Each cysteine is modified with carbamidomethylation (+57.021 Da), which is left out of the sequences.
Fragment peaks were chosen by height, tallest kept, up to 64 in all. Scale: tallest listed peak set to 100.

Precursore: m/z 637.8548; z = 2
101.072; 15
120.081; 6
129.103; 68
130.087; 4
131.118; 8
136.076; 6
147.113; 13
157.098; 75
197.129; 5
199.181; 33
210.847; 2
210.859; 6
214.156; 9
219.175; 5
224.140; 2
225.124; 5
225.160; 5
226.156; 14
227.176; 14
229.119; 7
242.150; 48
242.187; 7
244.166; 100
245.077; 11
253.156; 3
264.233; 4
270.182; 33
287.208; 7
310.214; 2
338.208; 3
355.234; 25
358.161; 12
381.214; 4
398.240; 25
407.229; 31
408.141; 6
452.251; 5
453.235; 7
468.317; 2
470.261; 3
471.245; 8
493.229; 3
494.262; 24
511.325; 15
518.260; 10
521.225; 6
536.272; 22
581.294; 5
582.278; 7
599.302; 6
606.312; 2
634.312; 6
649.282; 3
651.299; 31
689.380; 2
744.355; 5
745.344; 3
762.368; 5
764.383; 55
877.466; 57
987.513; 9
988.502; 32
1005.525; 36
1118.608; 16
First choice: [+43.0058]-LIQLLDEYPK
Certainty: highly likely, 85%
Theoretical neutral mass: 1273.6918 Da
Precursor error: +2.5 ppm
Observed mass: 1273.695 Da
Fragment ions:
- 147.113: y1
- 244.166: y2
- 407.229: y3
- 536.272: y4
- 651.299: y5
- 764.383: y6
- 877.466: y7
- 1005.525: y8
- 1118.608: y9
- 157.098: b1
- 270.182: b2
- 398.240: b3
- 511.325: b4
- 130.087: y1-17
- 226.156: y2-18
- 518.260: y4-18
- 987.513: y8-18
- 988.502: y8-17
- 494.262: y8-18^2
- 381.214: b3-17
- 129.103: a1
- 242.187: a2
- 199.181: int(LL-28)
- 214.156: int(IQ-28)
- 227.176: int(LL)
- 229.119: int(LD)
- 242.150: int(IQ)
- 245.077: int(DE)
- 355.234: int(IQL)
- 358.161: int(LDE)
- 408.141: int(DEY)
- 468.317: int(IQLL)
- 470.261: int(QLLD)
- 471.245: int(LLDE)
- 521.225: int(LDEY)
- 101.072: imm(Q)
- 136.076: imm(Y)

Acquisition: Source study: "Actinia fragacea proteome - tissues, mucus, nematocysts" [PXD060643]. The sample analysed here came from Actinia fragacea. Sample conditions: extract: SDT buffer protein extract, trypsin digest. Cleaved with trypsin. The mass spectrometer used was Q Exactive HF, with HCD as the fragmentation method.